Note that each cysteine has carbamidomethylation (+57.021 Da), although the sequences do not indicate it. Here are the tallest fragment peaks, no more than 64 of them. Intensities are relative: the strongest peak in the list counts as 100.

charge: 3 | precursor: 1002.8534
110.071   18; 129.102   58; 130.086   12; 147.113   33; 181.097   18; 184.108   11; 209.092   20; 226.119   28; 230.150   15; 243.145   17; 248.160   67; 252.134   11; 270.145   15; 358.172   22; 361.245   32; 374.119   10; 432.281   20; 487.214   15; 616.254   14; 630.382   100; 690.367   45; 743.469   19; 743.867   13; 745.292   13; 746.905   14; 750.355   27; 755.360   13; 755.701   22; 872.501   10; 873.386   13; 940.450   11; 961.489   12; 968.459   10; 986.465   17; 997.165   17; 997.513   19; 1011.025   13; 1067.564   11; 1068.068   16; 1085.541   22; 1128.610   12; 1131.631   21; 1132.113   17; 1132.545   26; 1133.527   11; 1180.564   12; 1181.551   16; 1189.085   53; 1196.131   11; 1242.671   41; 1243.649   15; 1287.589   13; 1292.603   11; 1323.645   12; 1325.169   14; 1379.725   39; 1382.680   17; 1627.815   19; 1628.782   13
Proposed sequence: NKDEEEKLVSN(+0.98)NILHNQQELPTALTK
Confidence: 75%
Next best: NKDEEEKLVSNN(+0.98)ILHNQQELPTALTK (25%)
Too few site-determining ions to place the modification firmly.
Neutral mass: 3005.538 Da
Peaks accounted for, assuming the first:
630.382  y6
248.160  y2
129.102  y1-H2O
1189.085  b20^2+
690.367  y12^2+
1242.671  y11
1379.725  y12
147.113  y1
361.245  y3
226.119  b2-NH3
1132.545  b19^2+
1085.541  b9
358.172  b3
1131.631  y20^2+
432.281  y4
1627.815  b14
743.469  y7
110.071  imm. H
997.165  prec-NH3^3+
1382.680  y24^2+
986.465  b8
243.145  b2
1068.068  y19^2+ iso1
230.150  y2-H2O
270.145  int(PTA)
487.214  b4
746.905  y13^2+
616.254  b5
1325.169  y23^2+
1011.025  y18^2+
745.292  b6
873.386  b7
1287.589  b11
130.086  y1-NH3
1180.564  b20-NH3^2+
1323.645  b23^2+
1128.610  y10
961.489  y17^2+
252.134  int(PTA-H2O)
1067.564  y19^2+
1196.131  y21^2+
968.459  b8-H2O
374.119  int(DEE)
872.501  y8

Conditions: The sample was obtained from Homo sapiens. Experimental condition: clinical group: histologically normal; time: adult; material: spinal cord; extract: basic reversed-phase peptide fractionation; method: basic reversed-phase fractionation, LTQ Orbitrap Elite; fraction: 07. Protein digestion was performed with trypsin. For these spectra the fragmentation method was HCD.